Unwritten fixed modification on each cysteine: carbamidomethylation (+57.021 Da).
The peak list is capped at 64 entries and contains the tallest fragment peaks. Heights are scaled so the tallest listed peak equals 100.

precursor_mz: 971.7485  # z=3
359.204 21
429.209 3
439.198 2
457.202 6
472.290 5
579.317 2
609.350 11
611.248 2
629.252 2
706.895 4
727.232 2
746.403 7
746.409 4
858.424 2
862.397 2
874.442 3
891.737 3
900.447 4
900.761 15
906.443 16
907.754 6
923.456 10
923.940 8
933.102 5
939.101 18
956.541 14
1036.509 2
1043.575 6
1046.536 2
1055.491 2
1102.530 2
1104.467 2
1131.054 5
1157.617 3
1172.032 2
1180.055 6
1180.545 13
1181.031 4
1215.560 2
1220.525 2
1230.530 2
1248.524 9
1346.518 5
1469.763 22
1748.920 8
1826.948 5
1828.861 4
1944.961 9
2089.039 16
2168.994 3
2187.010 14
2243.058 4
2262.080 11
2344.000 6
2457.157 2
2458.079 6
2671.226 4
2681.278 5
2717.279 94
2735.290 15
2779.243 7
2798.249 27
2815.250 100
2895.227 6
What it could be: {"S[+79.9663]GSGSVGN[+0.9840]GS[+79.9663]SRYSPSQNSPIHHIPSR": 0.90}
PTMs: phosphorylation on S1, deamidation on N8 and phosphorylation on S10
Formula: C113H179N39O48P2
Calculated mass: 2912.2240 Da
Matched intensity: 31%
Protein: Bcl-2-associated transcription factor 1 (BCLAF1, Q9NYF8)
Precursor neutral mass: 2912.224 Da
Residues whose order the peaks leave open: S1-V6, G7-N8, G9-S14, P15-Q17, P20-I21, P25-R27
Explained peaks: y3 = 359.204 | b6-H3PO4 = 457.202 | y4 = 472.290 | y10(2+) = 579.317 | y5 = 609.350 | b8-H3PO4 = 629.252 | b8 = 727.232 | y6 = 746.403 | parent-H3PO4(3+) = 939.101 | y8 = 956.541 | y9 = 1043.575 | y20-H3PO4(2+) = 1102.530 | y21-H3PO4(2+) = 1131.054 | y10 = 1157.617 | y21(2+) = 1180.055 | b14-H3PO4 = 1346.518 | y13 = 1469.763 | y17-H2O = 1944.961 | y19-H3PO4 = 2089.039 | y19-H2O = 2168.994 | y19 = 2187.010 | b23-H3PO4 = 2344.000 | y25-H2O = 2671.226

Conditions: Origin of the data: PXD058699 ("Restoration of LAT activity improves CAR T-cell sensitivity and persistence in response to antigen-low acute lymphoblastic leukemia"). This one is from Homo sapiens. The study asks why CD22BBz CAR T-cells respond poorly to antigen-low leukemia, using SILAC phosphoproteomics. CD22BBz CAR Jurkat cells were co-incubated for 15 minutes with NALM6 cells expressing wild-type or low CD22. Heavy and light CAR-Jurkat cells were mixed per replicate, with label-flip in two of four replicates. Digestion enzyme: trypsin. Measurements were performed with Q Exactive HF-X as the instrument. Processing: isotope clusters collapsed and converted to charge 1; other peaks left as measured.